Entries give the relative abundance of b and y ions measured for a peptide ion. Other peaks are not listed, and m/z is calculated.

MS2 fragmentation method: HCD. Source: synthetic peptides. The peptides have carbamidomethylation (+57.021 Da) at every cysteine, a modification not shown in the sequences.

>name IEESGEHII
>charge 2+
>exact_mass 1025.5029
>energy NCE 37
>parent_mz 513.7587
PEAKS
(132.1019, 227) = y1
(243.1339, 999) = b2
(245.1860, 88) = y2
(382.2449, 609) = y3
(568.3090, 121) = y5
(655.3409, 300) = y6
(782.3315, 288) = b7
(784.3835, 361) = y7
(895.4156, 219) = b8
(913.4261, 296) = y8

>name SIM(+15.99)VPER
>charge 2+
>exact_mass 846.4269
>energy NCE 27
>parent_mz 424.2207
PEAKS
(175.1190, 140) = y1
(201.1234, 315) = b2
(304.1616, 16) = y2
(324.1627, 149) = y5²⁺
(348.1588, 226) = b3
(380.7047, 102) = y6²⁺
(401.2143, 556) = y3
(447.2272, 21) = b4
(500.2827, 417) = y4
(544.2800, 21) = b5
(647.3181, 999) = y5

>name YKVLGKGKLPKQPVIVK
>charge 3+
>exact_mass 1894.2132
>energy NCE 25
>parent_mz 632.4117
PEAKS
(147.1128, 913) = y1
(246.1812, 148) = y2
(292.1656, 507) = b2
(391.2340, 183) = b3
(454.8000, 156) = y8²⁺
(494.3211, 203) = b9²⁺
(696.4585, 451) = y13²⁺
(753.0005, 515) = y14²⁺
(802.5347, 999) = y15²⁺
(825.5269, 254) = b15²⁺
(875.0611, 361) = b16²⁺
(908.5928, 194) = y8